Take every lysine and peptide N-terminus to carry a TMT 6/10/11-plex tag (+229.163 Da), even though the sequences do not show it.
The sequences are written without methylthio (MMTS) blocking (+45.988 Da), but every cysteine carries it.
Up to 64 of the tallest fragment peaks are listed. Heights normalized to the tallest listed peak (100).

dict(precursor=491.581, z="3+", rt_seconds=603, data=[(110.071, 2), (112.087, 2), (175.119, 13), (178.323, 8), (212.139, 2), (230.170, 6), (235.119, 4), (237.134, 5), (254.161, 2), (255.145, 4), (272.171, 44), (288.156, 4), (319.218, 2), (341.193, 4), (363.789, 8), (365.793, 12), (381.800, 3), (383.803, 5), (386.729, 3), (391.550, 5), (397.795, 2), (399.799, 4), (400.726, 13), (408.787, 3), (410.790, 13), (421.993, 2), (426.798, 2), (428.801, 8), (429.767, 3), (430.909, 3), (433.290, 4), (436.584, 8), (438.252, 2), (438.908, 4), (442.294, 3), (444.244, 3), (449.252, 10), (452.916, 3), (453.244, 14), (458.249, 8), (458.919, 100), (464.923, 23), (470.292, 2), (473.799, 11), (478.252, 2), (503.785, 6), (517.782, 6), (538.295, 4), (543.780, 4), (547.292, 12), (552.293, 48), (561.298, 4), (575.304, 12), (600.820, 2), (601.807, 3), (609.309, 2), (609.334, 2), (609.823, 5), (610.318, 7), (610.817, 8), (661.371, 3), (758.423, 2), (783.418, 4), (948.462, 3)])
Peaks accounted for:
175.119  y1 +R
272.171  y2 +P
547.292  b3 +TES
400.726  b5^2+ +PR
449.252  b6^2+ +P
517.782  b7^2+ +H
254.161  y2-H2O
255.145  y2-NH3
341.193  y3-H3PO4
478.252  y4-H3PO4
575.304  y5-H3PO4
288.156  y5-H3PO4^2+
458.249  y8-H3PO4^2+
783.418  b5-NH3
552.293  b8-H3PO4^2+
600.820  b9-H3PO4^2+
458.919  parent-H3PO4^3+
235.119  internal-PH
110.071  Imm-H
112.087  Imm-R-NH3
230.170  intact tag
Top hit: TESPRPHS[+79.9663]PR [0.99]
Mods: phosphorylation on S8
Molecular formula: C56[13C]4H99N19[15N]O21P
Monoisotopic mass: 1471.7136 Da
Intensity explained: 58%
Bond coverage: 6 of 9
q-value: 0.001
Protein match: Isoform 3 of Perilipin-1 (Plin1, Q8CGN5-3)
Position in protein: 327-336
Species: Mus musculus
Neutral mass: 1471.721 Da
Order not shown by the fragments: T1-S3, P4-R5

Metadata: Source species: Mus musculus. Conditions of this sample: strain: C57BL/6J; material: quadriceps muscle; extract: TiO2 phosphopeptide enrichment (acetyl-lysine flow-through); sex: male; mixed groups: young, aged, aged + Corylin, pooled reference. Digestion of the proteins employed trypsin. Data acquired on Orbitrap Fusion Lumos.